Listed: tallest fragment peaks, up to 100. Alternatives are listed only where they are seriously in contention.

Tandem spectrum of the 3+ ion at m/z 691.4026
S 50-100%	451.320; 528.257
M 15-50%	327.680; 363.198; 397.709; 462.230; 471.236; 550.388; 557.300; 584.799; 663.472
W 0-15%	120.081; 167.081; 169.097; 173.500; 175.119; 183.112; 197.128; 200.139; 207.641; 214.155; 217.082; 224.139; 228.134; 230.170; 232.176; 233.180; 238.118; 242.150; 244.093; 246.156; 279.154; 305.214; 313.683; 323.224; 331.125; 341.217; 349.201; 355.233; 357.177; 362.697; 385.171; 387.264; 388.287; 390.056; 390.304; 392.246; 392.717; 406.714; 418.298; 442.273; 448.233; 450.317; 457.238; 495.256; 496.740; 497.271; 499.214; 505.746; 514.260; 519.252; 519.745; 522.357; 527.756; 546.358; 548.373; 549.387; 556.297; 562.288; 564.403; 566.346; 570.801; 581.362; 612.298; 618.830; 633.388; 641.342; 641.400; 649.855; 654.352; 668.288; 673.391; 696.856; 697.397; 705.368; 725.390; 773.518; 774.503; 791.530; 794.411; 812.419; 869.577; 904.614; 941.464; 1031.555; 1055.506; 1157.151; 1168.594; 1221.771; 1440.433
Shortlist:
- [TMTpro]-HDPASENILQLVK[TMTpro] (almost certain, 99%)
Molecular formula: C80[13C]14H156N20[15N]4O27; Theoretical neutral mass: 2071.1923 Da; Precursor mass error: -3.0 ppm; Organism: Rattus norvegicus; Precursor neutral mass: 2071.186 Da
Explained peaks: 169.097: int. PA, 200.139: int. NI-CO, 214.155: int. LQ-CO, 217.082: int. SE, 228.134: int. NI, 242.150: int. LQ, 244.093: int. EN, 279.154: b2(2+), 305.214: tag ion, 327.680: b3(2+), 331.125: int. SEN, 341.217: int. NIL, 355.233: int. ILQ, 357.177: int. ENI, 363.198: b4(2+), 385.171: int. PASE, 397.709: b5-H2O(2+), 406.714: b5(2+), 442.273: b1, 451.320: y1, 462.230: b6-H2O(2+), 471.236: b6(2+), 499.214: int. PASEN, 519.252: b7-H2O(2+), 519.745: b7-NH3(2+), 528.257: b7(2+), 550.388: y2, 557.300: b2, 584.799: b8(2+), 612.298: int. PASENI, 641.342: b9(2+), 654.352: b3, 663.472: y3, 696.856: b10-NH3(2+), 697.397: a4, 705.368: b10(2+), 725.390: b4, 773.518: y4-H2O, 774.503: y4-NH3, 791.530: y4, 794.411: b5-H2O, 812.419: b5, 904.614: y5, 941.464: b6, 1055.506: b7, 1168.594: b8

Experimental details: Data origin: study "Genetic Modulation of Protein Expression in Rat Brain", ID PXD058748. The sample is from Rattus norvegicus. Sample details: material: whole brain. Enzyme used for proteolysis: trypsin. The instrument in this experiment was Orbitrap Fusion; ions were fragmented by HCD.